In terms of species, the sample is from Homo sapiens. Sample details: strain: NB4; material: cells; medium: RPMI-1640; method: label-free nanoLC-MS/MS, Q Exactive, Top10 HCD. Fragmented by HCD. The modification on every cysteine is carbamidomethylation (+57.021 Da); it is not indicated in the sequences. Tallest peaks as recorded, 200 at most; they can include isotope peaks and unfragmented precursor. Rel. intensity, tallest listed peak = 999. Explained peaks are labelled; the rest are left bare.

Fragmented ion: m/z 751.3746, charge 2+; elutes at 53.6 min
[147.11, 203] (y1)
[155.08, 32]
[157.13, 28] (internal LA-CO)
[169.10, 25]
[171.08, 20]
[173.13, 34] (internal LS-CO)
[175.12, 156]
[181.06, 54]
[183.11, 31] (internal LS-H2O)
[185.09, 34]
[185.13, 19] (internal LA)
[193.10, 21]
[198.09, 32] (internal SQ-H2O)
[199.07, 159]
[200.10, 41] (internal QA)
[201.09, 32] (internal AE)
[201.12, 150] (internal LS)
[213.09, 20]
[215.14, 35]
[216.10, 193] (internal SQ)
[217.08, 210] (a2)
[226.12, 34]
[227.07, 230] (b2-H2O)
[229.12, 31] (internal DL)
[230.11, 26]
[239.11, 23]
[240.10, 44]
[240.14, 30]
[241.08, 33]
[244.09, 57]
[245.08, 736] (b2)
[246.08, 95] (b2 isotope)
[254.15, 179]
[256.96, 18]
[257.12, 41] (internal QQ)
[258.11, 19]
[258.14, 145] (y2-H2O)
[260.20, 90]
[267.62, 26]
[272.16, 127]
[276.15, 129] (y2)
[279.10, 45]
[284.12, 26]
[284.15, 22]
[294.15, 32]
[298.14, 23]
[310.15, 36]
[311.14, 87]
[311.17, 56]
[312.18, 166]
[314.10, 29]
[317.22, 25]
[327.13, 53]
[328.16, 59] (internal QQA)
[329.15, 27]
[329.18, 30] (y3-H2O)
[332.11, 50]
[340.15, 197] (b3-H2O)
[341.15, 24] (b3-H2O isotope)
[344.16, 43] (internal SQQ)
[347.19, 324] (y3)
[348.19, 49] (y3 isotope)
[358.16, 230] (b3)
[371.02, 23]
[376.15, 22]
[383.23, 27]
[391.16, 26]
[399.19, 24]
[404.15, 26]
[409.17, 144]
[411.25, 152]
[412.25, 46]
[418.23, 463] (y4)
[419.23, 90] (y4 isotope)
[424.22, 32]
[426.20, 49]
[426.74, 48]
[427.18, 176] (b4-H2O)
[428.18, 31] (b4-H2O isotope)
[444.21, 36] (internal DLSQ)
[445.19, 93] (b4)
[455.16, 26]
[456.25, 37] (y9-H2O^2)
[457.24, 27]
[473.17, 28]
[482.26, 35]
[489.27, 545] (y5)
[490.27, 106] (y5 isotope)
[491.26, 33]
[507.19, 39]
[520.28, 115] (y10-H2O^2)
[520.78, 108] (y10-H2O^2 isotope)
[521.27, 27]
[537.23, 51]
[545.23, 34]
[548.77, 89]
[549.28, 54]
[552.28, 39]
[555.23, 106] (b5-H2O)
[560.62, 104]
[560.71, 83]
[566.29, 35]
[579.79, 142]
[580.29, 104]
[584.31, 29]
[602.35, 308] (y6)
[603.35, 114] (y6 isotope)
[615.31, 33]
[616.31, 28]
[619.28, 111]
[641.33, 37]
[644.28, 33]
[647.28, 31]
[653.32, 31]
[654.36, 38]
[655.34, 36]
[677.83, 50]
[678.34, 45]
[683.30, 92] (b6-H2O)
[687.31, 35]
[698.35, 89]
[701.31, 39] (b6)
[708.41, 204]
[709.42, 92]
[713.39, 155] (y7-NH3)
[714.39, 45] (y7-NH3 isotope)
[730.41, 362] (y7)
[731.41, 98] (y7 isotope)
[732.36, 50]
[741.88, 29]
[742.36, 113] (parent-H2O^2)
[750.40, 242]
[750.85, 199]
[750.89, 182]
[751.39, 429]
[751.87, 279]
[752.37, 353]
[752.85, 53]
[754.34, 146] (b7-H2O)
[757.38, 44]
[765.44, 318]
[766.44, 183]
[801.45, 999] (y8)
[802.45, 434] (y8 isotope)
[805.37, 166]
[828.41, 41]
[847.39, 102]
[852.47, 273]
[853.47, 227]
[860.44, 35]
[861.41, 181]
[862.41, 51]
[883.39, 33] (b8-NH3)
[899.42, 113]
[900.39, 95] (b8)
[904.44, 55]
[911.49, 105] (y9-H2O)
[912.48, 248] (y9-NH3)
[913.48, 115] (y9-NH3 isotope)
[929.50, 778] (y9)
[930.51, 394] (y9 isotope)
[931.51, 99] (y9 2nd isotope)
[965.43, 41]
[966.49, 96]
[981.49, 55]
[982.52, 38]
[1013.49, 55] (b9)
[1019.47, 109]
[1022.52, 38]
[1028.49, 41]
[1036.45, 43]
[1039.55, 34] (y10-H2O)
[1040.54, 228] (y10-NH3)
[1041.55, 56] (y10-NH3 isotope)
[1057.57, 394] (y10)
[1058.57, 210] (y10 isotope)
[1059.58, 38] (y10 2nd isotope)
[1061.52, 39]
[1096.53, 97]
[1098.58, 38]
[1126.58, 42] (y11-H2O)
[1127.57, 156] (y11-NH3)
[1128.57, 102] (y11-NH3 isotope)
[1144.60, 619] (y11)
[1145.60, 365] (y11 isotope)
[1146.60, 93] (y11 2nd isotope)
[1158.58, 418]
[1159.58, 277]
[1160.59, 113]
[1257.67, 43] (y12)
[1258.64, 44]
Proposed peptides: {"Q[+0.9840]DLSQQAQLAAAEK": "strong"}
PTMs: deamidation on Q1
Monoisotopic mass: 1500.7420 Da
Share of listed intensity explained: 57%
Bonds covered: 12 of 13
Protein match: Nascent polypeptide-associated complex subunit alpha-2 (NACA2, Q9H009)
Location: 129-142
Precursor neutral mass: 1500.735 Da
Order not fixed by the main ion series: Q1-D2